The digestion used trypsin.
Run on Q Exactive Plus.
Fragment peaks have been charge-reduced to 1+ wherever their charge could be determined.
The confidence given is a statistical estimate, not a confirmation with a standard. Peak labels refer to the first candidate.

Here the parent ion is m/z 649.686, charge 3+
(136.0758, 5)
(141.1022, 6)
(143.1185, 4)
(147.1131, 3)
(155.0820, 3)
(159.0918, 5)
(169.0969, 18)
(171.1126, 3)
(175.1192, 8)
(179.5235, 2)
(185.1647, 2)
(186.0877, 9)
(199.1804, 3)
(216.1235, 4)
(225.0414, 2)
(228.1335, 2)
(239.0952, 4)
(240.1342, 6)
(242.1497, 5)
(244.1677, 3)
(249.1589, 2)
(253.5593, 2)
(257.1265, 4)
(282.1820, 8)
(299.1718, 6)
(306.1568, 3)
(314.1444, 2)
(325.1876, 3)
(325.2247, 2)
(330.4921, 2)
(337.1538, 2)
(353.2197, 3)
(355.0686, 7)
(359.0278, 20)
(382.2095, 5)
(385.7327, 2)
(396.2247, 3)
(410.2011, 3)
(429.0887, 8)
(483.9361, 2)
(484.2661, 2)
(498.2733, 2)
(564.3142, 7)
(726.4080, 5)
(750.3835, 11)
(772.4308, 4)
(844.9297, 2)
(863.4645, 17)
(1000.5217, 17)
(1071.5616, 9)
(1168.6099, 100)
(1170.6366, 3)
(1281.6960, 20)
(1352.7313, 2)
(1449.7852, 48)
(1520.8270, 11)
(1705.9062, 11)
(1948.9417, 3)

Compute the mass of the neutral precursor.
Mass (neutral) 1946.036 Da, computed as (m/z − 1.00728) × 3.

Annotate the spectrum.
175.12 y1, 564.31 y4, 750.38 y6, 863.46 y7, 1000.52 y8, 1071.56 y9, 1168.61 y10, 1281.70 y11, 1352.73 y12, 1449.79 y13, 1520.83 y14, 1705.91 y16, 242.15 b3, 299.17 b4, 498.27 b6, 410.20 b5-NH3, 141.10 internal AP-CO, 143.12 internal GI-CO, 169.10 internal AP, 171.11 internal GI, 186.09 internal GQ, 228.13 internal GIG, 240.13 internal APA, 257.13 internal GQA, 282.18 internal PAL, 306.16 internal PAH, 353.22 internal APAL

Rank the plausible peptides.
  AGIGQAPALPAHLADLFER (firm)

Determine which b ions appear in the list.
b3, b4 and b6.

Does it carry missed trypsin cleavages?
Missed sites: 0.